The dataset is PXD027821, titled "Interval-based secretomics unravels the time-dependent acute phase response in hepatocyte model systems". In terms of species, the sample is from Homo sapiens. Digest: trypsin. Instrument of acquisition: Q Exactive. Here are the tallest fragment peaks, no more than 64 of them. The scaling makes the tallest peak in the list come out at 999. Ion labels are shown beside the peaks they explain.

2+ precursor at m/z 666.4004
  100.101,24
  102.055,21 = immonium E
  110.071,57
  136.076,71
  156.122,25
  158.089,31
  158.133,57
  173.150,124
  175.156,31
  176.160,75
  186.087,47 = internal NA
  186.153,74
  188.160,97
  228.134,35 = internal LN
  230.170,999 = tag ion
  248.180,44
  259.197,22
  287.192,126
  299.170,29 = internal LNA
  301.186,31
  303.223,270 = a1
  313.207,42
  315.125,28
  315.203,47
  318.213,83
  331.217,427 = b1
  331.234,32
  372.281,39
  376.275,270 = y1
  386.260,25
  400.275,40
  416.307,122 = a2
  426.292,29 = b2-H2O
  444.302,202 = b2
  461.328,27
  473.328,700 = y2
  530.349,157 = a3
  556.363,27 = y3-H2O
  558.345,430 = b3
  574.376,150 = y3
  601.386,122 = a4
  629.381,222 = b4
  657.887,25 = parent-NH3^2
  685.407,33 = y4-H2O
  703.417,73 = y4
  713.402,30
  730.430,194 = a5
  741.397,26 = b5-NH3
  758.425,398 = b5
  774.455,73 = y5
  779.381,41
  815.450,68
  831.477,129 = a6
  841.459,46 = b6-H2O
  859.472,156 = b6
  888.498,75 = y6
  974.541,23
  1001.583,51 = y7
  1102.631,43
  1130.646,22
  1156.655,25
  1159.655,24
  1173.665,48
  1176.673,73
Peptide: (tmt)-TLNAETPK(tmt)
Estimated confidence: secure
Not ruled out: -
Elemental formula: C53[13C]8H104N12[15N]2O18
Precursor error: +0.0 ppm
Explained intensity: 77%
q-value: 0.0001
Organism: Homo sapiens
Order taken from the database: none